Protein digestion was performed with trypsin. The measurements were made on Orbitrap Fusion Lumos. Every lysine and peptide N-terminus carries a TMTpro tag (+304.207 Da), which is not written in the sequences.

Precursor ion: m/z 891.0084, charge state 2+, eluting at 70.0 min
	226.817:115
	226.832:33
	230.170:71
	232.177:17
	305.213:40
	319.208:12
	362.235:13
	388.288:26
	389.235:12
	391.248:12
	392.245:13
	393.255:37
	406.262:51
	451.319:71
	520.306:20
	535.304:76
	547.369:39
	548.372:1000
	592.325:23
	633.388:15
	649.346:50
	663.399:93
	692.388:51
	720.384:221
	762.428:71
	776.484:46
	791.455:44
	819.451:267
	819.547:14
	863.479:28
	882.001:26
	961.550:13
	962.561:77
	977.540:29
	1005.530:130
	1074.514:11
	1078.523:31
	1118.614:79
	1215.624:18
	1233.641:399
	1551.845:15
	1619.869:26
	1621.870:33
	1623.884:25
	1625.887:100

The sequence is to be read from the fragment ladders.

Precursor m/z = 891.0084, charge = 2+, neutral mass = 1780.002 Da.

y series read C-terminus first; origin at water plus a proton (19.018):
y1 451.319: +432.301 = K(+304.21)
y2 548.372: +97.053 = P
y3 663.399: +115.027 = D
y4 776.484: +113.085 = L/I
y5 962.561: +186.077 = W
Beyond the last y ion, up to the whole peptide (MH+): 818.45 = a gap that this step does not resolve

From the N-terminus, the b series, with one proton (1.007) as its origin:
b1 406.262: +405.255 = T with the terminal +304.21
b2 535.304: +129.042 = E
b3 592.325: +57.021 = G
b4 649.346: +57.021 = G
b5 720.384: +71.038 = A
b6 819.451: +99.067 = V
b7 1005.530: +186.079 = W
b8 1118.614: +113.084 = L/I
b9 1233.641: +115.027 = D
Step from the final b ion to the whole peptide (MH+ - H2O): 529.36 = a gap that could be K(+304.21) + P

matched_peptide = TEGGAVWLDPK; calculated_mass = 1780.002 Da. These steps cannot tell L from I.

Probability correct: 99%
Fragment annotation: tag ion 305.21, b1 406.26, y1 451.32, b2 535.30, y2 548.37, b3 592.33, b4 649.35, y3 663.40, a5 692.39, b5 720.38, y4 776.48, a6 791.46, b6 819.45, precursor-H2O 2+ 882.00, y5 962.56, a7 977.54, b7 1005.53, b8 1118.61, b9-H2O 1215.62, b9 1233.64